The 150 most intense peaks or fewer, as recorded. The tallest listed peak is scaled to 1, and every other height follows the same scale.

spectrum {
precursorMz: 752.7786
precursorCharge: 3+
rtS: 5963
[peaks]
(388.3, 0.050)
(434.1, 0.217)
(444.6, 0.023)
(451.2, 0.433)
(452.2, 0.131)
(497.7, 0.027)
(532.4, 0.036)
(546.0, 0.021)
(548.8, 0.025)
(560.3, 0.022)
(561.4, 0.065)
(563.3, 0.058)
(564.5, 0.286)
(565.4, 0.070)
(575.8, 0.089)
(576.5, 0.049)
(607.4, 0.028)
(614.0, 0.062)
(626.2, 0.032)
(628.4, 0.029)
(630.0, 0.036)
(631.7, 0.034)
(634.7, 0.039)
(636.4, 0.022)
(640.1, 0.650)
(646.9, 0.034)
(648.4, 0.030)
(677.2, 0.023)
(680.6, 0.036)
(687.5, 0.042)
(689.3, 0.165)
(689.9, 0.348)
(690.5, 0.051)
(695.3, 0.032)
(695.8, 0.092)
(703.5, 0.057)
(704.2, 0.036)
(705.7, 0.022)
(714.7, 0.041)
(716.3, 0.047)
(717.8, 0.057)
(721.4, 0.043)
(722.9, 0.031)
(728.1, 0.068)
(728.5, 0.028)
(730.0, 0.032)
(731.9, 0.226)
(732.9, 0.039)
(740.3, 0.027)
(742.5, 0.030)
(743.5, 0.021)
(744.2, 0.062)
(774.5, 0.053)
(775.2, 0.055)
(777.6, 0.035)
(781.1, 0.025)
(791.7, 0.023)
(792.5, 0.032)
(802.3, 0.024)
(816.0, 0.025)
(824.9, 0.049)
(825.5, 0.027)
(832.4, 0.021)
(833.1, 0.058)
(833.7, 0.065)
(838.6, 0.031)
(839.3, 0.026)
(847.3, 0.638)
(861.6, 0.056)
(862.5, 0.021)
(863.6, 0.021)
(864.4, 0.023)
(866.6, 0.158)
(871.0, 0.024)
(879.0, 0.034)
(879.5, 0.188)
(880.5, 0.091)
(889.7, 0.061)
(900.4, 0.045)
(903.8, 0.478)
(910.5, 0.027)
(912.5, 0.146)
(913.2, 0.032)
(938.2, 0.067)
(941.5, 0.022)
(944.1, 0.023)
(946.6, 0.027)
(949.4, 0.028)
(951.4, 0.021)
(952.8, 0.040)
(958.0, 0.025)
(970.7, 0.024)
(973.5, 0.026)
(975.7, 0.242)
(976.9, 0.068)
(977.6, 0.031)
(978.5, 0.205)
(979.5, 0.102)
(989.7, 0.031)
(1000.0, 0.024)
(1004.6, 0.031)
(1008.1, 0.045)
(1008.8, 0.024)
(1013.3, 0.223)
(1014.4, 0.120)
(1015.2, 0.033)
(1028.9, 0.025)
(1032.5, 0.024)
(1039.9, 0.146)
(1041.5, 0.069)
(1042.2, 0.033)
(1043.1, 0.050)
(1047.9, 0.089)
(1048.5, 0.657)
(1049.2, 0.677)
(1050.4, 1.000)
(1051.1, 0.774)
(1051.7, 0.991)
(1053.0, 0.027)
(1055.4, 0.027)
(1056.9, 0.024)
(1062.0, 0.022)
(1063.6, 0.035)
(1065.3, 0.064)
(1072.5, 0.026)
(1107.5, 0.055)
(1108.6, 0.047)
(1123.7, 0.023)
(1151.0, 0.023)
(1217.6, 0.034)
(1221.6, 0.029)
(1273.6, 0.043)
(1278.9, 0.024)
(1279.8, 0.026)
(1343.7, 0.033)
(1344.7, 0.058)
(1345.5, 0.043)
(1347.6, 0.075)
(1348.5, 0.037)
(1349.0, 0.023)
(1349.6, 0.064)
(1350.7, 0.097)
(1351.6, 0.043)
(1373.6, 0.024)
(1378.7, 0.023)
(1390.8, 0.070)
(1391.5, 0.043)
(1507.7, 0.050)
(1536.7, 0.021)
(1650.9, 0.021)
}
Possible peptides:
  [+304.2071]-EK[+304.2071]PWEVEWLK[+304.2071] [secure]
Modified residues: a TMTpro tag on the N-terminus, a TMTpro tag on K2 and a TMTpro tag on K10
Molecular formula: C89[13C]21H169N17[15N]6O26
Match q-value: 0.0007
Taxon: Mus musculus
Measured neutral mass: 2255.314 Da
Order not fixed by the main ion series: E1-K2, P3-W4, E7-W8
Annotated peaks: 434.1 b1 or b2²⁺, 451.2 y1, 452.2 y1 iso1, 564.5 y2, 565.4 y2 iso1, 575.8 b4²⁺, 640.1 b5²⁺, 689.9 b6²⁺, 695.8 y8²⁺, 847.3 b8²⁺, 866.6 b2, 879.5 y4, 880.5 y4 iso1, 903.8 b9²⁺, 978.5 y5, 979.5 y5 iso1, 1107.5 y6, 1108.6 y6 iso1, 1390.8 y8

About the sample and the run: The origin of the sample is Mus musculus. Conditions of this sample: material: retina; mixed conditions: nine mouse strains at 4, 12 and 18 months, both sexes, plus pooled carrier channel. Cleavage enzyme: trypsin. Spectra from Orbitrap Eclipse, fragmentation method CID. Fragment tolerance: 0.5 m/z.